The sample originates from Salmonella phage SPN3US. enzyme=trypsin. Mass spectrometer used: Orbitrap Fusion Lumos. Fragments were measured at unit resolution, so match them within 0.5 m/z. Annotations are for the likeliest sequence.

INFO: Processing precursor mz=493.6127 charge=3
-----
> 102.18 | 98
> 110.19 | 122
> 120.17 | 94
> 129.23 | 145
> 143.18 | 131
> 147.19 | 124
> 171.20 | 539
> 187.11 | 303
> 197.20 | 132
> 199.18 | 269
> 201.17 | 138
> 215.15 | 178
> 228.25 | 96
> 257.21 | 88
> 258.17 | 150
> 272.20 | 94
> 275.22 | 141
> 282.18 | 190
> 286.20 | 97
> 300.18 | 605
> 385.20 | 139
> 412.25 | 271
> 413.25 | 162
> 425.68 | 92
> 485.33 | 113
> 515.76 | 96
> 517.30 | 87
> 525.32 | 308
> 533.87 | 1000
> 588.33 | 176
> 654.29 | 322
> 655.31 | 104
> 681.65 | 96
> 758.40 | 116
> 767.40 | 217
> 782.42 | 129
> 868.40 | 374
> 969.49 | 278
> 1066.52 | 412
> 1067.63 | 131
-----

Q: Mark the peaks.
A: imm(H) = 110.19; a2 = 143.18; y1 = 147.19; b2 = 171.20; y2-H2O = 257.21; y2-NH3 = 258.17; a3 = 272.20; y2 = 275.22; b3-H2O = 282.18; b3 = 300.18; y3 = 412.25; y8²⁺ = 485.33; y4 = 525.32; y9²⁺ = 533.87; y5 = 654.29; y5 iso1 = 655.31; y6 = 767.40; y7 = 868.40; y8 = 969.49; y9 = 1066.52

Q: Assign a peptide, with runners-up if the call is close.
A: LGEIPTTIELHQK (99%)

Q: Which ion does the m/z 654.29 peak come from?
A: You are looking at y5 at m/z 654.29, which corresponds to the last 5 residues (ELHQK), charge 1+.

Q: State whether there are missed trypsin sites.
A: None were missed.

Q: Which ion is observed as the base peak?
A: The ion observed at m/z 533.87 is y9²⁺. It represents the last 9 residues (PTTIELHQK), charge 2+.

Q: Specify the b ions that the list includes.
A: b2 and b3.